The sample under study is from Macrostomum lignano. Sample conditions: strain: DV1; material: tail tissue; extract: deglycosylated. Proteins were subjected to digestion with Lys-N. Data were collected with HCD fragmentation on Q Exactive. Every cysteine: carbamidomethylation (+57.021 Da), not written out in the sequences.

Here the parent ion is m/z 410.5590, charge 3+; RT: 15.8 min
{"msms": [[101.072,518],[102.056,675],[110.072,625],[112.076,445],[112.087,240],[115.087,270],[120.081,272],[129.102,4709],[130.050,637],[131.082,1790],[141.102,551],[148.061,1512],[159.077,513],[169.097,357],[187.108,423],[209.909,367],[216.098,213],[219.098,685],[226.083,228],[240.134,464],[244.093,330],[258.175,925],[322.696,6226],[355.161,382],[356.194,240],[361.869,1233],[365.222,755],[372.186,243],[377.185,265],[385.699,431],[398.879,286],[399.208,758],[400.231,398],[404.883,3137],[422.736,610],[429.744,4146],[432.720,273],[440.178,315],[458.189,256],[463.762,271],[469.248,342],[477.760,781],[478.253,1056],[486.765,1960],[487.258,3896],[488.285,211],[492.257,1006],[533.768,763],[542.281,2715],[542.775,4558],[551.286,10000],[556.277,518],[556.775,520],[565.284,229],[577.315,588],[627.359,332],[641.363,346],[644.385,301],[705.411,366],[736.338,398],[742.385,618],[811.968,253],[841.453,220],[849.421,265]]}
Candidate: KQDVDRRLAE
Estimated confidence: very strong
Next best: n/a
Molecular formula: C50H88N18O18 | Precursor error: +2.3 ppm | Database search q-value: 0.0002
Fragment ions: {"imm. Q": 101.072, "imm. E": 102.056, "imm. R-NH3": 112.087, "b2-H2O²⁺": 120.081, "y1-H2O": 130.050, "y1": 148.061, "internal QD-CO": 216.098, "y2": 219.098, "b2-NH3": 240.134, "internal QD": 244.093, "y5²⁺": 322.696, "b3-NH3": 355.161, "b3": 372.186, "precursor-NH3³⁺": 404.883, "y7²⁺": 429.744, "internal QDVD": 458.189, "y8-H2O²⁺": 478.253, "y8²⁺": 487.258, "y4": 488.285, "y9-H2O²⁺": 542.281, "y9-NH3²⁺": 542.775, "y9²⁺": 551.286, "y5-NH3": 627.359, "y5": 644.385, "b6": 742.385, "y7-NH3": 841.453}